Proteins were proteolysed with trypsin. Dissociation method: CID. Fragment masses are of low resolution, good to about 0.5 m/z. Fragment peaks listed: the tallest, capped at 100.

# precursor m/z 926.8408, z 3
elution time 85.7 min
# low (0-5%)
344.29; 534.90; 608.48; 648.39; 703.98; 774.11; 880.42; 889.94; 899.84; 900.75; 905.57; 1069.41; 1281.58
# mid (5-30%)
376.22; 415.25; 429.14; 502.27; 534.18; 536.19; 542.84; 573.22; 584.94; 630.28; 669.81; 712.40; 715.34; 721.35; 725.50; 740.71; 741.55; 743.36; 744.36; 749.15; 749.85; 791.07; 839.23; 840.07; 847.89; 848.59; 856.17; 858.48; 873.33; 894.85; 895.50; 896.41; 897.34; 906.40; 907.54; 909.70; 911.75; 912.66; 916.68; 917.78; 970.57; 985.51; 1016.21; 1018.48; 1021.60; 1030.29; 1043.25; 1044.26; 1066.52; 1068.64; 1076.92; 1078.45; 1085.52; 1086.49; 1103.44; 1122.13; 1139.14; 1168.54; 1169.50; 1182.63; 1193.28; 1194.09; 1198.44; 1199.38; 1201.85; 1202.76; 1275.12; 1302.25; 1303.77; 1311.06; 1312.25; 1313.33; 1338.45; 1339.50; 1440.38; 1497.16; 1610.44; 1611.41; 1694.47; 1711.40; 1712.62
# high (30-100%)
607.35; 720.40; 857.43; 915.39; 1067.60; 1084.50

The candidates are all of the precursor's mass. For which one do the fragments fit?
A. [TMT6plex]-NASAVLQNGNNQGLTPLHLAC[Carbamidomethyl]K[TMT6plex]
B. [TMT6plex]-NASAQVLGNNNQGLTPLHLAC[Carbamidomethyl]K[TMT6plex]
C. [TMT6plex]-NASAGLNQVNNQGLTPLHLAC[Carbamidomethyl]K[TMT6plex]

The answer is C. A count of matched b and y ions gives 34 for A, 34 for B and 39 for C.

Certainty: confident, 99%
Fragment annotation: y_7 at 1067.60 | y_3 at 607.35 | y_5 or b_7 at 857.43 | y_4 at 720.40 | b_9 at 1084.50 | b_18^2 at 1030.29 | y_8 at 1168.54 | y_7 M+1 at 1068.64 | y_4 M+1 at 721.35 | b_6 at 743.36 | b_19^2 at 1086.49 | b_21-H2O^2 at 1193.28 | b_8 at 985.51 | y_1 at 376.22 | y_2 at 536.19 | y_8^2 at 584.94 | y_8 M+1 at 1169.50 | b_5 at 630.28 | b_20^2 at 1122.13 | y_10^2 at 669.81 | y_20^2 at 1182.63 | b_10 at 1198.44 | b_9 M+1 at 1085.52 | y_14^2 at 897.34 | b_13^2 at 749.85 | y_12^2 at 791.07 | y_5^2 or b_7^2 at 429.14 | y_18^2 at 1103.44 | b_3 at 502.27 | b_4 at 573.22 | b_10 M+1 at 1199.38 | y_6 at 970.57 | y_19^2 at 1139.14 | a_6 at 715.34 | y_16^2 at 1018.48 | b_2 at 415.25 | b_6 M+1 at 744.36 | y_3 M+1 at 608.48 | b_1 at 344.29 | y_9 at 1281.58